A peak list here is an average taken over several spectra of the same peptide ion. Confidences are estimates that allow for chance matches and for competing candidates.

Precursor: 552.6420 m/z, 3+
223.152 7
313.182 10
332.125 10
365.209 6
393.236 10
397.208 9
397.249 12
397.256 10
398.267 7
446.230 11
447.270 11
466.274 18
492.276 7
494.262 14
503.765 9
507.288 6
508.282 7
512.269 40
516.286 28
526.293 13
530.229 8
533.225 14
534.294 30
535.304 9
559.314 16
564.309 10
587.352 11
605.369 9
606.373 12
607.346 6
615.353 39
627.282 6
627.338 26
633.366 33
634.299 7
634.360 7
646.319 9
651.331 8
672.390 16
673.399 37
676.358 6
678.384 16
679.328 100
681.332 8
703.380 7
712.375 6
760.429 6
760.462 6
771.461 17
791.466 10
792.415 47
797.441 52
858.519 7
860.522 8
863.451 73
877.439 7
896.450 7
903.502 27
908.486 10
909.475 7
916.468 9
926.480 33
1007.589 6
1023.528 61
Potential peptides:
* HLPVSVPEGLTELHK (almost certain)
Modifications: none
Chemical formula: C75H122N20O22
Monoisotopic mass: 1654.9043 Da
Matched intensity: 43%
Residues whose order the peaks leave open: H1-L2, P3-V4, L13-K15
Fragment assignments: a2 223.152 | int(PEGL) 397.208 | y3 397.256 | b4 447.270 | y9-NH3²⁺ 503.765 | y4-H2O 508.282 | y9²⁺ 512.269 | b5-H2O 516.286 | y4 526.293 | b5 534.294 | b5 iso1 535.304 | a6 605.369 | b6-H2O 615.353 | int(PEGLTE) 627.282 | y5 627.338 | b6 633.366 | b6 iso1 634.360 | y13²⁺ 703.380 | y7 797.441 | y8-H2O 908.486 | y8-H2O iso1 909.475 | b9 916.468 | y8 926.480 | y9 1023.528

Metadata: Sample organism: Zea mays. Spectra were acquired by CID fragmentation.